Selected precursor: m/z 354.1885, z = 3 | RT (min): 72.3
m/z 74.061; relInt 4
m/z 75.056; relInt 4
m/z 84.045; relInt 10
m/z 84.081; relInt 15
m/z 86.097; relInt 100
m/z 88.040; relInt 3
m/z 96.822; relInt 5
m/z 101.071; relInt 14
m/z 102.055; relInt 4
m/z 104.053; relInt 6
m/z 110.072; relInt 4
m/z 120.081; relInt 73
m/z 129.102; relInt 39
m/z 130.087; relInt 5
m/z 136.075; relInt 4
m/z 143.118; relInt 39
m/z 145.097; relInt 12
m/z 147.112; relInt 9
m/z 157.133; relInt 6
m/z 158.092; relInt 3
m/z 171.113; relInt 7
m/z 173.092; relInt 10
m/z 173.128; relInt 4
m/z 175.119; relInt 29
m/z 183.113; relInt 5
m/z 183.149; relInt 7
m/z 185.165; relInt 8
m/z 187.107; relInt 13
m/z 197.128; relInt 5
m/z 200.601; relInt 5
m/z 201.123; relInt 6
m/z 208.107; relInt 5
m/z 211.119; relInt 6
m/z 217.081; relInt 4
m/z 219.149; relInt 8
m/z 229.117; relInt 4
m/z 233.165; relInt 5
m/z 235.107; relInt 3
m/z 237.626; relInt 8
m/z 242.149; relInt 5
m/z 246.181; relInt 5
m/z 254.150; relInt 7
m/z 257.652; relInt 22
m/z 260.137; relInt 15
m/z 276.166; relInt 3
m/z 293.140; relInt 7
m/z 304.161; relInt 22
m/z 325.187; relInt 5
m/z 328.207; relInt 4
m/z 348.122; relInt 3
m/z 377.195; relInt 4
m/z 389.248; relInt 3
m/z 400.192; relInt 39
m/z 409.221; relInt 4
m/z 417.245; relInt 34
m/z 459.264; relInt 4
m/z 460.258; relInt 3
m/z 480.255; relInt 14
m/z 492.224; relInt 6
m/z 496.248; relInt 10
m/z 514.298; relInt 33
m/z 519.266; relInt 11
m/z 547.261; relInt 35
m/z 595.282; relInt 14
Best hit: ARD(cam)FPLER, low; (cam)-ARDFPLER, very low
Peak annotations for the leading candidate: 175.12 [y1 +R]; 304.16 [y2 +E]; 417.25 [y3 +L]; 514.30 [y4 +P]; 257.65 [y4++]; 400.19 [b3 +ARD(cam)]; 200.60 [b3++]; 547.26 [b4 +F]; 158.09 [y1-NH3]; 211.12 [b2-NH3]; 519.27 [a4]; 84.05 [Imm-E-H2O]; 86.10 [Imm-L/I]; 102.06 [Imm-E]; 120.08 [Imm-F]

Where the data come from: Sample conditions: organism: Synechococcus; treatment: cyanophage infection. For digestion, trypsin was used. MS/MS on Q Exactive, fragmentation by HCD.